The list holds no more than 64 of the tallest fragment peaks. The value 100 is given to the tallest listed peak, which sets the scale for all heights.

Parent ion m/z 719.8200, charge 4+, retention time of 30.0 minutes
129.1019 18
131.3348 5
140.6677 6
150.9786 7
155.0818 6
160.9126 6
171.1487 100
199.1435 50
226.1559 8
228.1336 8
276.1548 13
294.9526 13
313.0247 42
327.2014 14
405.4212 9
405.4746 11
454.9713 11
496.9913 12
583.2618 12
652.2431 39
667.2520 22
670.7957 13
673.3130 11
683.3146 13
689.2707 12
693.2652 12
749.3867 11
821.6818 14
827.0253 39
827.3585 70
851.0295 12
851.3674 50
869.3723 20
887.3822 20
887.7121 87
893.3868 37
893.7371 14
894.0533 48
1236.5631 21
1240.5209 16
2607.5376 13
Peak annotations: 276.1548 y2 +EK, 583.2618 y10++, 1236.5631 y11 +A, 683.3146 y12++ +E, 869.3723 y15++ +DEQ, 827.0253 y21+++, 893.3868 y23+++ +QA, 199.1435 b2 +VV, 327.2014 b3 +Q, 129.1019 y1-H2O, 171.1487 a2, 827.3585 y21+++ 13C
Match: VVQAPKEEEEDEQEASEEKASEEEK [high, 90%]
Calculated mass: 2875.2731 Da
Measured neutral mass: 2875.251 Da
Residues the ladder does not order: P5-E10, D11-Q13, S16-E23, E24-K25

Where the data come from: Biological source: Homo sapiens. The digest was prepared with trypsin. These are HCD spectra.